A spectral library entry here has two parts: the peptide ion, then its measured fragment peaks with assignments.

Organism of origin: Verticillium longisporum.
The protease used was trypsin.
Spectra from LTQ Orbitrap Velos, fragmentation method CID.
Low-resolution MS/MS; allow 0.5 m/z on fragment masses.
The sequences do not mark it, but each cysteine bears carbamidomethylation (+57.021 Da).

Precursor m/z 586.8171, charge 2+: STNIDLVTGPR
200.2	24
262.4	35
272.3	94 y2
284.7	16
303.2	88 b3
329.2	714 y3
342.2	14
343.3	14
363.3	76
388.3	119 a4
398.3	16
399.3	21 b4-NH3
416.2	285 b4
430.4	559 y4
438.4	23
439.7	11
440.3	18
444.3	14
451.0	13
458.1	26
476.4	88
477.5	13
484.4	18
492.8	124 y9++
493.7	10
508.8	17
511.4	12
514.2	13
529.4	337 y5
530.6	27 y5 isotope
531.2	100 b5
532.2	28 b5 isotope
538.2	28
543.4	22 y10++
547.4	18
550.4	10
551.3	12
555.3	40
556.1	71
564.8	20
568.0	18
568.8	52
569.4	58
570.7	28
574.0	57
574.9	30
577.9	646 parent-H2O++
579.2	13
598.4	12
608.4	12
609.3	20
626.2	65
627.2	33
639.1	11
642.5	215 y6
643.7	21 y6 isotope
644.4	120 b6
656.2	24
657.2	12
689.8	12
697.2	78
707.3	59
708.5	27
715.4	85 a7
725.2	74
726.3	59
739.6	15
742.7	18
743.4	217 b7
757.4	999 y7
767.2	12
808.3	100
809.3	54
810.2	61
825.7	11
826.4	153 b8-H2O
827.3	42 b8-H2O isotope
844.3	449 b8
846.6	19
851.6	12
865.5	12
870.6	160 y8
883.4	30
888.5	10
901.5	84 b9
911.2	20
967.7	14
982.5	20
984.6	279 y9
How sure: 99%